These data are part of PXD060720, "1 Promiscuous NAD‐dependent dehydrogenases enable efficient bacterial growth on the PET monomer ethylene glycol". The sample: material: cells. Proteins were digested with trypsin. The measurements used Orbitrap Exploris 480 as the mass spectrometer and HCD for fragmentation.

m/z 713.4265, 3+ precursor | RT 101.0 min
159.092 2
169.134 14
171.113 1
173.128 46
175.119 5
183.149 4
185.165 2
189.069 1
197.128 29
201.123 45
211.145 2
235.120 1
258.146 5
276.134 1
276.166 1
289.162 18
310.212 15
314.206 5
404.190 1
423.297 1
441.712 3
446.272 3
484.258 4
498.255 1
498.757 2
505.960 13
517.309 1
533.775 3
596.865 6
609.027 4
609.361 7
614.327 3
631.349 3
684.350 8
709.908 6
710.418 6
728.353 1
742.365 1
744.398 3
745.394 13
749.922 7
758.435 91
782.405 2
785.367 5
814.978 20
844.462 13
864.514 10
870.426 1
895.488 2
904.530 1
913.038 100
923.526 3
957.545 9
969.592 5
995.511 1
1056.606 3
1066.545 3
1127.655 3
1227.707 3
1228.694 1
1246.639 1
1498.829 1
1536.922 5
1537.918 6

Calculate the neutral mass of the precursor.
Take the m/z, subtract 1.00728, multiply what remains by 3, and you get 2137.258 Da.

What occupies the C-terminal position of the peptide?
Arginine, R.

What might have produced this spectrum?
TVIPVIPPELRPLVPLDGGR, 99%

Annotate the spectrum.
y1 = 175.12, y3 = 289.16, y4 = 404.19, y6 = 614.33, y9 = 923.53, y11++ = 596.87, y13++ = 709.91, y14++ = 758.44, y15++ = 814.98, y16++ = 864.51, y17++ = 913.04, y17+++ = 609.03, y18++ = 969.59, b2 = 201.12, b3 = 314.21, y14-NH3 = 1498.83, y14-NH3++ = 749.92, y17-NH3++ = 904.53, a2 = 173.13, int. PV-CO = 169.13, int. IP-CO = 183.15, int. PV = 197.13, int. IP = 211.15, int. VIP = 310.21, int. IPVI = 423.30, y17+++ isotope = 609.36